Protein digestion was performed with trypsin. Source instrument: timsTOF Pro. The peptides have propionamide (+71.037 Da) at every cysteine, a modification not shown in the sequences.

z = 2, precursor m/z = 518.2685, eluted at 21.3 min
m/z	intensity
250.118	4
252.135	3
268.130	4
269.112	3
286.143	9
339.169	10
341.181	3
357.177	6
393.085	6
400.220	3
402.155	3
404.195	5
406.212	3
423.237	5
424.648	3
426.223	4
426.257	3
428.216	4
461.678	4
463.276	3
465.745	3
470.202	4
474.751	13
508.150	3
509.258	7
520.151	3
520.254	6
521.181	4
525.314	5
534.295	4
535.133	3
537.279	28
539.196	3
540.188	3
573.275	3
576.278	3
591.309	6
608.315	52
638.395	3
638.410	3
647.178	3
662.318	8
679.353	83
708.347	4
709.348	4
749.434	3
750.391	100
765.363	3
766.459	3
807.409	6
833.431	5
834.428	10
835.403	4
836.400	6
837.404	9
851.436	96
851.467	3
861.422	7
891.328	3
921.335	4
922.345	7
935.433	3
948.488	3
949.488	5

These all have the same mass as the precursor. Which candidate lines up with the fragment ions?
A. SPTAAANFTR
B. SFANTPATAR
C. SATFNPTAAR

A, that is, SPTAAANFTR. Matched b and y ions per candidate: 13 for A, 3 for B and 3 for C.

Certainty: almost certain, 99%
Marked peaks:
y3 423.237
y4 537.279
y5 608.315
y6 679.353
y7 750.391
y8 851.436
y8^2 426.223
y9 948.488
y9^2 474.751
b3 286.143
b4 357.177
b5 428.216
b9 861.422
y3-NH3 406.212
y4-NH3 520.254
y6-NH3 662.318
y8-H2O 833.431
y9-H2O^2 465.745
b3-H2O 268.130
b4-H2O 339.169
a5 400.220
prec-H2O^2 509.258
PTAA internal 341.181
AANF internal 404.195